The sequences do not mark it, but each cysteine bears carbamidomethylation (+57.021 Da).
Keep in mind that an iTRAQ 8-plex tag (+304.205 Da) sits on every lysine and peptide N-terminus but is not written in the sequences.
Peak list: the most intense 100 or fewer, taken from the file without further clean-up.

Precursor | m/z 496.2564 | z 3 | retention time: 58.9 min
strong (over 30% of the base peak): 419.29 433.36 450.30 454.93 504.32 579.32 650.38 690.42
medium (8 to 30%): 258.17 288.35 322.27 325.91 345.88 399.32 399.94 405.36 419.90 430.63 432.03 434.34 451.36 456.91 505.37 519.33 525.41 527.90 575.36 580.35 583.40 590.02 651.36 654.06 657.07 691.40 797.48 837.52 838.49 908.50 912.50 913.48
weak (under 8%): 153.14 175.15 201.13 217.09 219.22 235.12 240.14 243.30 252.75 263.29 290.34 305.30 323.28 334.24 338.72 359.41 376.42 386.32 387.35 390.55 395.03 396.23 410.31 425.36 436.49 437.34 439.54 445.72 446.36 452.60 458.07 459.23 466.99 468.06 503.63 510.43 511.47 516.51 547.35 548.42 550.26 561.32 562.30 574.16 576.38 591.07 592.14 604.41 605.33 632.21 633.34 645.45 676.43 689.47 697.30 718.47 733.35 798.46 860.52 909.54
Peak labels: 175.15 y1+ +R; 322.27 y2+ +F; 450.30 y3+ +Q; 579.32 y4+ +E; 650.38 y5+ +A; 325.91 y5++; 797.48 y6+ +F; 399.32 y6++; 912.50 y7+ +D; 456.91 y7++; 527.90 y9++ +AA; 433.36 b1+ +Q; 504.32 b2+ +A; 575.36 b3+ +A; 690.42 b4+ +D; 837.52 b5+ +F; 419.29 b5++; 908.50 b6+ +A; 454.93 b6++; 583.40 b8++ +EQ; 657.07 b9++ +F; 561.32 y4-H2O+; 562.30 y4-NH3+; 405.36 a1+; 547.35 a3+; 434.34 b1+ 13C; 451.36 y3+ 13C; 505.37 b2+ 13C; 576.38 b3+ 13C; 580.35 y4+ 13C; 651.36 y5+ 13C; 691.40 b4+ 13C; 798.46 y6+ 13C; 838.49 b5+ 13C; 909.54 b6+ 13C; 913.48 y7+ 13C
Rank 1: QAADFAEQFR
Conf.: high
Formula: C59[13C]7H99N18[15N]O20
Backbone bonds with an ion: 9 of 9
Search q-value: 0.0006
Measured neutral mass: 1485.747 Da

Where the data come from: The sample was obtained from Rattus rattus. Cleaved with trypsin. Mass spectrometer LTQ Orbitrap Velos, fragmentation CID. Fragments were measured at unit resolution, so match them within 0.5 m/z.